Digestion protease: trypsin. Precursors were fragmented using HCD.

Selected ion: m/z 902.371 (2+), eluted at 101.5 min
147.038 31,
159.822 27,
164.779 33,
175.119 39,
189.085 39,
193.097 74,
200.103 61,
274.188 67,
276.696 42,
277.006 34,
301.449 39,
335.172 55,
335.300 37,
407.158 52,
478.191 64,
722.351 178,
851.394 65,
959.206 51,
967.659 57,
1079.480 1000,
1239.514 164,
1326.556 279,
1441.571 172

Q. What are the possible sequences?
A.
#1 AAGYDSC(cam)PMEGFDEVR (high)

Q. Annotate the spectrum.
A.
  175.119 y(1)
  200.103 b(3)
  274.188 y(2)
  407.158 int AGYD
  478.191 b(5)
  722.351 y(6)
  851.394 y(7)
  1079.480 y(9)
  1239.514 y(10)
  1326.556 y(11)
  1441.571 y(12)

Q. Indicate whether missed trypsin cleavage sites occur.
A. The peptide contains none.